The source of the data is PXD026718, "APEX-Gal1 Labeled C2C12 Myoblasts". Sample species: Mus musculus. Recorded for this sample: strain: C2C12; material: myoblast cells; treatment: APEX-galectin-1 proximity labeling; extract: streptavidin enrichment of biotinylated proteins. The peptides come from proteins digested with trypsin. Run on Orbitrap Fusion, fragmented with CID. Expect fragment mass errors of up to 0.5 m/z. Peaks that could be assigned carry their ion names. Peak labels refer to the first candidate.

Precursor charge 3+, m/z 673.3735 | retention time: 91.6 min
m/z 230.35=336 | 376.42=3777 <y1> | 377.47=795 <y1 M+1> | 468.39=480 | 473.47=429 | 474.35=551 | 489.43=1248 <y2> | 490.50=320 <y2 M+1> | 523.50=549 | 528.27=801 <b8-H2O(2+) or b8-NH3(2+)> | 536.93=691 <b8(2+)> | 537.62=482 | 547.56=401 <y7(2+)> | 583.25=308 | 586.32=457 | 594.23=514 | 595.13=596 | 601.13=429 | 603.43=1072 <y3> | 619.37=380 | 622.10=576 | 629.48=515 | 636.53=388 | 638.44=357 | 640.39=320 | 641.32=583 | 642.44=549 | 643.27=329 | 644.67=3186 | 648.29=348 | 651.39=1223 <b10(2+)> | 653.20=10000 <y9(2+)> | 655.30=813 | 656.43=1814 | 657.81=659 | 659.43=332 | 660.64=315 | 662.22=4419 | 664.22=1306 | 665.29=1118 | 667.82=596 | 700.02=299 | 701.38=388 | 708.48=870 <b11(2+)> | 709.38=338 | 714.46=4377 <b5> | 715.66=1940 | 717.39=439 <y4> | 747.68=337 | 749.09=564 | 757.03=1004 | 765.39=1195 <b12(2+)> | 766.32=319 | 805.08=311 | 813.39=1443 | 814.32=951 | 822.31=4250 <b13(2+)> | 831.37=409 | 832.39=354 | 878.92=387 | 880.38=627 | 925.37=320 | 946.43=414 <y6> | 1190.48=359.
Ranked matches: {"K(+229.16)GEGLPNFDNNNIK(+229.16)": 0.85, "(+229.16)-KGEGLPNFDNNNIK(+229.16)": 0.15}
These differ only in where the modification sits.
Mods: a TMT 6/10/11-plex tag on K1 and a TMT 6/10/11-plex tag on K14; Formula: C83[13C]8H146N22[15N]2O27; Precursor mass error: -0.6 ppm; Cleavages seen: 7 of 13; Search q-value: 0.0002; Protein: DnaJ homolog subfamily B member 11 (Dnajb11, Q99KV1); Location: 302-315; Protein's organism: Mus musculus; Neutral mass: 2017.099 Da; Order taken from the database: K1-L5, P6-N7, D9-N10